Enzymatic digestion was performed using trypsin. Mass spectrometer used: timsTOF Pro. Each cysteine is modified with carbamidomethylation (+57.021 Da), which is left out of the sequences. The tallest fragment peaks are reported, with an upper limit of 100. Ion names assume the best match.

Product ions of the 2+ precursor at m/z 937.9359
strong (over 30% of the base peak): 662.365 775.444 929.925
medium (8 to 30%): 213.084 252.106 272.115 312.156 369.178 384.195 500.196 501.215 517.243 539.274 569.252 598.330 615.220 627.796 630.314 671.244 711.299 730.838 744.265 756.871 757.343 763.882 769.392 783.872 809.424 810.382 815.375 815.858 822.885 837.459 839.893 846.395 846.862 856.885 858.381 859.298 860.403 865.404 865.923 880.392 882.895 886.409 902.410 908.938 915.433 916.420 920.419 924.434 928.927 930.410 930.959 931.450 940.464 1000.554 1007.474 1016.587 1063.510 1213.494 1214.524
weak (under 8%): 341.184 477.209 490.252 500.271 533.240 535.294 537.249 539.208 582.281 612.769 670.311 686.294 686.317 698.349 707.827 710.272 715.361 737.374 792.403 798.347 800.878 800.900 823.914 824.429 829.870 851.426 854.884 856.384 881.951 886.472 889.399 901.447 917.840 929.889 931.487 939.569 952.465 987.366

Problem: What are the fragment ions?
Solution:
662.37: y5
775.44: y6
1016.59: y8
756.87: y12^2+
865.92: y14^2+
500.20: b5
615.22: b6
744.27: b7
859.30: b8
987.37: b9
1213.49: b11
928.93: prec-H2O^2+

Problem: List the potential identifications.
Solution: SGMSHDEDQLIPNLYR
Assignment confidence: 0.99

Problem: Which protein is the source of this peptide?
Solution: Pre-mRNA-processing-splicing factor 8 (XAT740_LOCUS2869, A0A813SPT7, Adineta ricciae), residues 1403 to 1418; number of other genes with the same peptide: 2.

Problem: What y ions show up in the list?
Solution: y5, y6, y8, y12 and y14.